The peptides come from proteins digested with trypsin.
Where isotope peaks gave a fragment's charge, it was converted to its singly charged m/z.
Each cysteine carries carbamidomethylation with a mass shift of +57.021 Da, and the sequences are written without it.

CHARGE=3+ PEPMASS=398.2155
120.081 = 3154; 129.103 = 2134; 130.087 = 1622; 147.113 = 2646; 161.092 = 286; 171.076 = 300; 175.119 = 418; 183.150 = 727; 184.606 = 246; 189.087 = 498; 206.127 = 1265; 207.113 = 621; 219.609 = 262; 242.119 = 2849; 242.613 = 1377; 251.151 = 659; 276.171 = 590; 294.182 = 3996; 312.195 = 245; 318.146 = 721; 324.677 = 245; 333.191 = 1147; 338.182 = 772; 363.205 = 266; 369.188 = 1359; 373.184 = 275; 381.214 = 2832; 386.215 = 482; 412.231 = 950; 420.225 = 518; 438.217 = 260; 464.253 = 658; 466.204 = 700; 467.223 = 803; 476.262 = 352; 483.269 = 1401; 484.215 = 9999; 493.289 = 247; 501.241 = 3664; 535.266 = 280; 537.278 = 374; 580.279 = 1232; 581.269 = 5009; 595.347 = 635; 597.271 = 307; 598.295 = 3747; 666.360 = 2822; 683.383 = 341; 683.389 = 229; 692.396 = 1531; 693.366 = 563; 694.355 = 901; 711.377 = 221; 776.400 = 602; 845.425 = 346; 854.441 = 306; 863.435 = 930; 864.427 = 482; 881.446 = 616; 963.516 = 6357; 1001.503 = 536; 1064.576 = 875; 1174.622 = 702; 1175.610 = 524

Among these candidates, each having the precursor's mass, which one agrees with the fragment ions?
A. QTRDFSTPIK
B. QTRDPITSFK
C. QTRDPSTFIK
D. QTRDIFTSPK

QTRDPITSFK, listed as B. The b and y ion matches total 7 for A, 11 for B, 9 for C and 6 for D.

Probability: 99%
Peak identities:
484.215 b4-NH3
963.516 y8
581.269 b5-NH3
294.182 y2
598.295 b5
501.241 b4
120.081 F immonium
242.119 b4-H2O++
381.214 y3
147.113 y1
129.103 y1-H2O
130.087 y1-NH3
692.396 y6
242.613 b4-NH3++
369.188 b3-NH3
580.279 b5-H2O
694.355 b6-NH3
1064.576 y9
464.253 y4-H2O
595.347 y5
881.446 b8-H2O
276.171 y2-H2O
693.366 b6-H2O
189.087 int. TS
386.215 b3
683.383 a6
171.076 int. TS-H2O
161.092 int. TS-CO
373.184 int. TRD
363.205 y3-H2O
184.606 b3-H2O++
711.377 b6